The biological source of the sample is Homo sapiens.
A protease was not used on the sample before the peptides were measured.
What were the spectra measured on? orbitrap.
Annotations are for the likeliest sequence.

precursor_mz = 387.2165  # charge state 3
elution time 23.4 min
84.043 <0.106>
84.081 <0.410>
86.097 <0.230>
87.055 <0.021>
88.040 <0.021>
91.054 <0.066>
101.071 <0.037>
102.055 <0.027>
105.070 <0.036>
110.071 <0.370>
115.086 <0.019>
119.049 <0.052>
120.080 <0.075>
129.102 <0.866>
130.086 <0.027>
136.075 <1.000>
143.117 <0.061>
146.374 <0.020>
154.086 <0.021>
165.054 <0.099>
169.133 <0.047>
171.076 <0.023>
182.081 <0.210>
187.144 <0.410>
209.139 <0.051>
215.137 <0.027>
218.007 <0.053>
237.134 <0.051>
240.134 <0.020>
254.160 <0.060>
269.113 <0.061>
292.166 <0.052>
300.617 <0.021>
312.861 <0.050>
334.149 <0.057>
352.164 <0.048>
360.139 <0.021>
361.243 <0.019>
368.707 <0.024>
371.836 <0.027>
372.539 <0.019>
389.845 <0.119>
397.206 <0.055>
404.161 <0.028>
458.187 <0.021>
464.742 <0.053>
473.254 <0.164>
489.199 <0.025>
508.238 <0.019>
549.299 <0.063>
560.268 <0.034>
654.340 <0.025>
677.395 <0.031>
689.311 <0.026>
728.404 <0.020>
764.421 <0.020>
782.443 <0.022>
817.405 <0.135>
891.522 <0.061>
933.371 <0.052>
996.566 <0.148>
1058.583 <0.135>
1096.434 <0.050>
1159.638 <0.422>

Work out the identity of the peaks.
182.081 is y1; 269.113 is y2; 397.206 is y3; 560.268 is y4; 689.311 is y5; 817.405 is y6; 473.254 is y7^2; 1058.583 is y8; 215.137 is b2; 891.522 is b7; 464.742 is y7-17^2; 187.144 is a2; 508.238 is EYKS internal; 549.299 is KKEY internal; 84.043 is immonium E-18; 84.081 is immonium K-17; 86.097 is immonium L/I; 102.055 is immonium E; 136.075 is immonium Y

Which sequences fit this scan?
TLKKEYKSY (very strong)

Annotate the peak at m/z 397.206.
The signal at m/z 397.206 is annotated y3: the last 3 residues (KSY), charge 1+.

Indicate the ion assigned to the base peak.
m/z 136.075 is assigned as immonium Y, that is, the immonium ion of tyrosine.

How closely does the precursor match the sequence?
Error -0.7 ppm vs. calculated m/z 387.2168.